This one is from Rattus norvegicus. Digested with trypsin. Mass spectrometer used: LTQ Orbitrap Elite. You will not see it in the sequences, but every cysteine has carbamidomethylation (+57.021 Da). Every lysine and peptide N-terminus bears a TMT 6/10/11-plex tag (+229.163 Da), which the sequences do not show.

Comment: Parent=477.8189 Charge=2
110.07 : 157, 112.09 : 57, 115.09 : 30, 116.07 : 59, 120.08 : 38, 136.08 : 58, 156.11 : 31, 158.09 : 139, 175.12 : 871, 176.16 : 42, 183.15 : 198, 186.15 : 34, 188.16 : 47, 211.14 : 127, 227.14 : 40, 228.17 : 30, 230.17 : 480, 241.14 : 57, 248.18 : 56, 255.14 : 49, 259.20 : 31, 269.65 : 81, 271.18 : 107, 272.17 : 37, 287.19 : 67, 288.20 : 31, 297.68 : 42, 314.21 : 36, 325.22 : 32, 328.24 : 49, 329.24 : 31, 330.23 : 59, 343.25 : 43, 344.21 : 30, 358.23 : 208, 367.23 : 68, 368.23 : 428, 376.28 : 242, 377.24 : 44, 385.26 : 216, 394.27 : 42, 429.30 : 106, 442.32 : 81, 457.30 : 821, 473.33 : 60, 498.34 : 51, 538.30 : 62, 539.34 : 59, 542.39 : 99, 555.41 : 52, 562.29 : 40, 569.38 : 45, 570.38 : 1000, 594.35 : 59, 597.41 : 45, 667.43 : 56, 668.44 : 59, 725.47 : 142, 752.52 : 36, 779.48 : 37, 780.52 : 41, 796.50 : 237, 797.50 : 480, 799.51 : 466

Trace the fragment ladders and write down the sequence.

The neutral mass of the precursor (m/z 477.8189, 2+) is 953.623 Da.

Take water plus a proton (19.018) as the start and read the y series from the C-terminus:
y1 175.12: +156.10 = R
y2 288.20: +113.08 = L/I
y3 385.26: +97.06 = P
y4 498.34: +113.08 = L/I
y5 597.41: +99.07 = V
y6 668.44: +71.03 = A
Going from the last y ion to the whole peptide (MH+): 286.19 = G with the terminal +229.16

Stepping through the b ions from the N-terminus, beginning from a proton (1.007):
b1 287.19: +286.18 = G with the terminal +229.16
b2 358.23: +71.04 = A
b3 457.30: +99.07 = V
b4 570.38: +113.08 = L/I
b5 667.43: +97.05 = P
b6 780.52: +113.09 = L/I
Whole peptide (MH+, less water) minus the last b ion: 156.10 = R

For the matched peptide, GAVIPIR, the calculated mass is 953.622 Da. The steps do not tell L from I, so the letters chosen there are not shown by the ladders.

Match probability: 99%
Assigned peaks: [(112.09, "imm. R-NH3"), (158.09, "y1-NH3+"), (175.12, "y1+"), (183.15, "int IP-CO"), (211.14, "int IP"), (230.17, "intact tag"), (259.20, "a1+"), (271.18, "y2-NH3+"), (287.19, "b1+"), (288.20, "y2+"), (330.23, "a2+"), (358.23, "b2+"), (368.23, "y3-NH3+"), (385.26, "y3+"), (429.30, "a3+"), (457.30, "b3+"), (498.34, "y4+"), (542.39, "a4+"), (570.38, "b4+"), (597.41, "y5+"), (667.43, "b5+"), (668.44, "y6+"), (752.52, "a6+"), (780.52, "b6+")]